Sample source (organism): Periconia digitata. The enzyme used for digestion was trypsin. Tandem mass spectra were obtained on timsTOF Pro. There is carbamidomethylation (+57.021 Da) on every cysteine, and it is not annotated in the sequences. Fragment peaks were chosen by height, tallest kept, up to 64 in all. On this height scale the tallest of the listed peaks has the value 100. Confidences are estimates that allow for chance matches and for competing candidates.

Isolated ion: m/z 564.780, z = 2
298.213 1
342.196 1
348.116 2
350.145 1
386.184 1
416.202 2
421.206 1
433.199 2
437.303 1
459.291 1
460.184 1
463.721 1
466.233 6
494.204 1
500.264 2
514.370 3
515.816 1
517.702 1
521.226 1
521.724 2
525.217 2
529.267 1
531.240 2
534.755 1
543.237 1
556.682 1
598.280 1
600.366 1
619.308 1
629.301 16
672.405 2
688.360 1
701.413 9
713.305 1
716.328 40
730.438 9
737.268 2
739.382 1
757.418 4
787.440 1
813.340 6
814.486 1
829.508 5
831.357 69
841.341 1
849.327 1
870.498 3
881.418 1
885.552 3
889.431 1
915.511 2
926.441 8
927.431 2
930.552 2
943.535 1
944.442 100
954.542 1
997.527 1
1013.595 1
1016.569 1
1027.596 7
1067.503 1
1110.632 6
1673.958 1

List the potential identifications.
AILDSYFSGR [very high]

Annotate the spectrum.
- 466.23: y4
- 629.30: y5
- 716.33: y6
- 831.36: y7
- 944.44: y8
- 529.27: y9++
- 298.21: b3
- 500.26: b5
- 813.34: y7-H2O
- 926.44: y8-H2O
- 927.43: y8-NH3
- 463.72: y8-H2O++